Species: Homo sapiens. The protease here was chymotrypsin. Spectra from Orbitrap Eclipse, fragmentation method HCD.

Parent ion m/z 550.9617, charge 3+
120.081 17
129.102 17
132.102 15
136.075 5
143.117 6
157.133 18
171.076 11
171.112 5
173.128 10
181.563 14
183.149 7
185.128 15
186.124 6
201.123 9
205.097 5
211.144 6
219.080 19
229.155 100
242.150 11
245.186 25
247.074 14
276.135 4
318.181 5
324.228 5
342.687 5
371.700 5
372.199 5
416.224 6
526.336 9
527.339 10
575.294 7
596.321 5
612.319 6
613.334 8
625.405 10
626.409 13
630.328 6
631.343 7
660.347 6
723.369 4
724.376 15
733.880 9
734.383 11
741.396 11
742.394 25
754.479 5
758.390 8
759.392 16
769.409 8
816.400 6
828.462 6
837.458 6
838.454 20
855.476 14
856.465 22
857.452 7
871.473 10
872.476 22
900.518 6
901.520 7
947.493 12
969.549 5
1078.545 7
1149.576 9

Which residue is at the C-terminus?
L/I, that is, leucine or isoleucine.

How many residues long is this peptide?
Number of residues: 16.

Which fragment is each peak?
132.102 = y(1) +L; 631.343 = y(6); 947.493 = y(9) +GKM; 1078.545 = y(10) +M; 1149.576 = y(11) +A; 575.294 = y(11)(2+); 660.347 = y(13)(2+) +GI; 733.880 = y(14)(2+) +F; 769.409 = y(15)(2+) +A; 185.128 = b(2) +IA; 613.334 = y(6)-H2O; 871.473 = b(9)-H2O; 872.476 = b(9)-NH3; 157.133 = a(2); 242.150 = internal GIA; 276.135 = internal AFG; 318.181 = internal FGI; 120.081 = Imm-F; 734.383 = y(14)(2+) iso1

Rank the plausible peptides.
1. IAFGIAMGKMGDQAKL - 99%

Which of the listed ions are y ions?
y1, y6, y9, y10, y11, y13, y14 and y15.